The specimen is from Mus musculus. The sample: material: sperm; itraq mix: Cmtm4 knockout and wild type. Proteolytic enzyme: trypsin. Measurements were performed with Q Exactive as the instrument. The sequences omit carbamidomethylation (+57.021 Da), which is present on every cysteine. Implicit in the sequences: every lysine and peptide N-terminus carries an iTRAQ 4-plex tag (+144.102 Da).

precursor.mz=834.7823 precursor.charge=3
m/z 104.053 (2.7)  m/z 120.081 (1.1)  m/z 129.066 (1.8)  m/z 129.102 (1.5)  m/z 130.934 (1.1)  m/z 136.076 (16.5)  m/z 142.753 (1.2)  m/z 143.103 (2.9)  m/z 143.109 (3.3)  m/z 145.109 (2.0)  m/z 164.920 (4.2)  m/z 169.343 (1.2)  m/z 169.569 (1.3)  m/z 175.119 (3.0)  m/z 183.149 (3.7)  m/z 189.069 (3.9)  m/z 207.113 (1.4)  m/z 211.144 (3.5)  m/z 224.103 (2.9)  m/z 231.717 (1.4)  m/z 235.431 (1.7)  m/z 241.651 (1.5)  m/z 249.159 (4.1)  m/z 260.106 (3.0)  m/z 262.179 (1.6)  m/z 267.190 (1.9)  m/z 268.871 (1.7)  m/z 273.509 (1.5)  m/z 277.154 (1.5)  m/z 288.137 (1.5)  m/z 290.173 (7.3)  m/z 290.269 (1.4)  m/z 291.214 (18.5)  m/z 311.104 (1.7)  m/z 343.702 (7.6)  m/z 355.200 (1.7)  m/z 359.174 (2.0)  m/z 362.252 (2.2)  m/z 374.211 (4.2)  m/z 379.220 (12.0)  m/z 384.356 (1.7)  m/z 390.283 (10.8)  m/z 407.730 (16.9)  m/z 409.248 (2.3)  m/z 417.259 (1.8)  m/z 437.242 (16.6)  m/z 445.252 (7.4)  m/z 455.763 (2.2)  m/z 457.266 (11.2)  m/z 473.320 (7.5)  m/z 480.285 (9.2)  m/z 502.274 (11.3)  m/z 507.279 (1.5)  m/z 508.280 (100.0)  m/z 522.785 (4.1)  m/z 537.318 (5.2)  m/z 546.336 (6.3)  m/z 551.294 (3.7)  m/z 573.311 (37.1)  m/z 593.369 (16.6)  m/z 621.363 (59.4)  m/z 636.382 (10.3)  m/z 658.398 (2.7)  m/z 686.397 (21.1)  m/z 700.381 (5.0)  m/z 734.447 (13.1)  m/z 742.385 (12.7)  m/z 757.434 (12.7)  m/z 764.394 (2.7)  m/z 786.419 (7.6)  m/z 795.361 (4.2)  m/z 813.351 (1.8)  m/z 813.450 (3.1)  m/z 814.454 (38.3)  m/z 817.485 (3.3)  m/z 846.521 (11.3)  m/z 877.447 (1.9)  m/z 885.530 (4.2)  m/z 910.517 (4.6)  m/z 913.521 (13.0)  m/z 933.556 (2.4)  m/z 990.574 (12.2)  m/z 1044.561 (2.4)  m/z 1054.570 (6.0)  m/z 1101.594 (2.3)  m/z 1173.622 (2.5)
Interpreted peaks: 104.053 is imm. M; 136.076 is imm. Y; 145.109 is cleaved tag; 260.106 is int(MGA); 288.137 is int(GVM); 291.214 is y1; 355.200 is int(LGSP); 359.174 is int(AGVM); 374.211 is b3; 390.283 is y2; 417.259 is a4; 445.252 is b4; 455.763 is y6^2; 473.320 is y3-CH4SO; 502.274 is b5; 537.318 is y3; 573.311 is b6; 636.382 is y4-CH4SO; 658.398 is a7; 686.397 is b7; 700.381 is y4; 757.434 is b8; 813.450 is prec-CH4SO^3; 814.454 is b9; 846.521 is y6-CH4SO; 885.530 is a10; 910.517 is y6; 913.521 is b10; 933.556 is y7-CH4SO; 990.574 is y8-CH4SO; 1044.561 is b11; 1054.570 is y8
Best candidate: SAAAGALAGVMGAYLGSPIYM(ox)VK, 0.99
Modifications: oxidation on M21
Chemical formula: C107[13C]6H184N26[15N]2O31S2
Error: -0.6 ppm
Backbone bonds with an ion: 15 of 22
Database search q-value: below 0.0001
Species: Mus musculus
Observed mass: 2501.325 Da
Order not shown by the fragments: S1-A3, G12-L15, G16-S17, P18-I19